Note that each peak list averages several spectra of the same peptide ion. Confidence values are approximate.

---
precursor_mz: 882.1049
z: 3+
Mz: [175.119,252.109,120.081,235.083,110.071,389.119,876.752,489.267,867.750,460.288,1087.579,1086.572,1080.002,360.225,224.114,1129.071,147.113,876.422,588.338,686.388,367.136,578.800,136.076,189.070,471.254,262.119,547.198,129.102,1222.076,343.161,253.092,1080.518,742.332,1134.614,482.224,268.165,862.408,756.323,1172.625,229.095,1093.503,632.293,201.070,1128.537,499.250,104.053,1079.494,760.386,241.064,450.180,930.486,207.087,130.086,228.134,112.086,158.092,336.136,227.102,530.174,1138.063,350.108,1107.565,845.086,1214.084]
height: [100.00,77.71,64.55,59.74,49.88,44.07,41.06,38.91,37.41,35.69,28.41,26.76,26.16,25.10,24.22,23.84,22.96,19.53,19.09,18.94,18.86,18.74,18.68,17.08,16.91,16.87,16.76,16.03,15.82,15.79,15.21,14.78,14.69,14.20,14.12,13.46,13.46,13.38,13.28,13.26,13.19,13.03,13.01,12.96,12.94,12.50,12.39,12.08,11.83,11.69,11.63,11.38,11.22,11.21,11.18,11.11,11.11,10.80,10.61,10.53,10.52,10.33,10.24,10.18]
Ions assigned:
immonium H 110.071
immonium R-NH3 112.086
immonium F 120.081
immonium Y 136.076
y1-NH3 158.092
y1 175.119
a2 224.114
internal-PE 227.102
b2-NH3 235.083
b2 252.109
internal-HD 253.092
internal-GGVE 343.161
b3-NH3 350.108
b3 367.136
y4 460.288
y6 686.388
y14++ 760.386
precursor-NH3+++ 876.422
precursor-NH3+++ iso1 876.752
Ranking:
* NHDTGVSPVFAGGVEYAIT[Carbamyl]PEIATR [90%]
Modified residues: carbamylation on T19; Molecular formula: C116H178N32O39; Theoretical neutral mass: 2643.2929 Da; Cleavages seen: 6 of 24; Organism: Escherichia coli

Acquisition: organism=Escherichia coli. How were the ions fragmented? By HCD.